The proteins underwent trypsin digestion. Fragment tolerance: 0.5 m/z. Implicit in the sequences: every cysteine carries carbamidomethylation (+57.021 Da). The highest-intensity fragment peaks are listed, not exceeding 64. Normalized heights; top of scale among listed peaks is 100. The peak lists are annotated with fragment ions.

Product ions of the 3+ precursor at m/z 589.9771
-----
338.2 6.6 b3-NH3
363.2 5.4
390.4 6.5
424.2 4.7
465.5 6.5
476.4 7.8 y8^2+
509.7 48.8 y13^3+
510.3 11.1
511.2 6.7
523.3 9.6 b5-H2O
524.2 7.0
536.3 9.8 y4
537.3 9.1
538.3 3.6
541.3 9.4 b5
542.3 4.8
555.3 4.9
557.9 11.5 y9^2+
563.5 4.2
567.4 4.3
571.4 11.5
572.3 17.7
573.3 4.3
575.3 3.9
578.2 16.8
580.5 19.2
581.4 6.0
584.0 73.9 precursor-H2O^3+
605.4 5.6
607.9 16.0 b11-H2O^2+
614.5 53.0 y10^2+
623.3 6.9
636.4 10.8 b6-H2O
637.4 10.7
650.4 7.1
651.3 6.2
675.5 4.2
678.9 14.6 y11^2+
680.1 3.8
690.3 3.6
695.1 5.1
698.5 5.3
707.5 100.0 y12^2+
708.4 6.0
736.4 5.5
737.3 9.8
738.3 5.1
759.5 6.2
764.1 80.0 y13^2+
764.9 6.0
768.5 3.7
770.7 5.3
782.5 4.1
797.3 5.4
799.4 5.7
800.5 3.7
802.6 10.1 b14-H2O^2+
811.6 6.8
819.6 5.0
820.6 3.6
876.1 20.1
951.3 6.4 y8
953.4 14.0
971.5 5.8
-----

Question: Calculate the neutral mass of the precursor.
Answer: 1766.909 Da, from (m/z − 1.00728) × 3.

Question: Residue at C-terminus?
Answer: Lysine [K].

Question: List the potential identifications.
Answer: QLLGELYGDKDFLEK
Certainty: 0.99
Runners-up: nothing close

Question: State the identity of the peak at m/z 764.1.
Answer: m/z 764.1 is labelled y13^2+, which refers to the last 13 residues (LGELYGDKDFLEK), charge 2+.

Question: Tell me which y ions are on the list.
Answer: y4, y8, y9, y10, y11, y12 and y13.